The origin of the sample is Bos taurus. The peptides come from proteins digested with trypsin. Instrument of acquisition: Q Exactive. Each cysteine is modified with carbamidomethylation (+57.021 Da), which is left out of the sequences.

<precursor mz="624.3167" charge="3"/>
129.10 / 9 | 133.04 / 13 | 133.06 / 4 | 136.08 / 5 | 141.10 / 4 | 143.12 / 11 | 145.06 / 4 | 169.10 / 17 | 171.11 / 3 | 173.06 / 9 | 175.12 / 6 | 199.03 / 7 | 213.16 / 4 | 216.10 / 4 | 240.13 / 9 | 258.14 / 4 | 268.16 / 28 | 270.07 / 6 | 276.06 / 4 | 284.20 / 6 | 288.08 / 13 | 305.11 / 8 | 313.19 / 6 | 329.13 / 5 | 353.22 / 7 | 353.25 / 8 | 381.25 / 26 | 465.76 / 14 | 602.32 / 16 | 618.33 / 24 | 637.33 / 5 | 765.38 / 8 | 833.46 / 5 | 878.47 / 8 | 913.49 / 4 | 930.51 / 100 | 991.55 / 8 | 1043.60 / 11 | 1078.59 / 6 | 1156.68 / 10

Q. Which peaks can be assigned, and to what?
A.
imm. C(cam)	133.04
internal PA-CO	141.10
internal AV-CO	143.12
a2	145.06
internal PA	169.10
internal AV	171.11
b2	173.06
y1	175.12
internal VL	213.16
internal PAV	268.16
b3-H2O	270.07
internal DC	276.06
internal AVL	284.20
b3	288.08
internal PSK	313.19
internal CPA	329.13
internal PAVL	381.25
y8++	465.76
y5	618.33
y7	833.46
y8-NH3	913.49
y8	930.51
y9	1043.60
y10	1156.68

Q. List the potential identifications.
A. DGDCPAVLIPSKPFAQR
Probability: 99%